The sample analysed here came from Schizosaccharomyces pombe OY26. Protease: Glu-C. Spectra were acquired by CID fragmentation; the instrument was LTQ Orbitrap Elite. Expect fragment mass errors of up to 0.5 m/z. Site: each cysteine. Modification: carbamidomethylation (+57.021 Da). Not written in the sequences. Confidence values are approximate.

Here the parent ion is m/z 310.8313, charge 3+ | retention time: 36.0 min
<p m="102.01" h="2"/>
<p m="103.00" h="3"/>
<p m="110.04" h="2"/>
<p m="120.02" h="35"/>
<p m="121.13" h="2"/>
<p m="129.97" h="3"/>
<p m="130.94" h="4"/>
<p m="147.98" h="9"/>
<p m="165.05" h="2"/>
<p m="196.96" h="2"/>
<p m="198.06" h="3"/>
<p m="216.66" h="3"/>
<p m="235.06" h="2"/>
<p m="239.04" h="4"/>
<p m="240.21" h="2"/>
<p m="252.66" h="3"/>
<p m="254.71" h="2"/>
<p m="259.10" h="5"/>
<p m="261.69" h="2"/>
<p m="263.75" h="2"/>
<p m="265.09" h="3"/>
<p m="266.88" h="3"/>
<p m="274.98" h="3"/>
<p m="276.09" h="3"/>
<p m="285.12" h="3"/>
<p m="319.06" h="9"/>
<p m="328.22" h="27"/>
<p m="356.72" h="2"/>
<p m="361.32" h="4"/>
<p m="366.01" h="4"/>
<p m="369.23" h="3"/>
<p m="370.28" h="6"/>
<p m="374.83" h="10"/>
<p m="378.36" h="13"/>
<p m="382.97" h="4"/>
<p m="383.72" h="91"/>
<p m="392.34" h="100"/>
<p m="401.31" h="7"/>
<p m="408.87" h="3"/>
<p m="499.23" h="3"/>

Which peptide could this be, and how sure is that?
FQRLTHE
Match probability: 0.99

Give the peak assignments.
imm H (110.04), imm F (120.02), y1 (147.98), y2 (285.12), y5-H2O++ (319.06), y5++ (328.22), y6++ or b6++ (392.34), y4 (499.23)

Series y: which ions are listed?
y1, y2, y4 and y5.

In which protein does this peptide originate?
26S proteasome regulatory subunit 6A (tbp1, O14126), residues 57 to 63.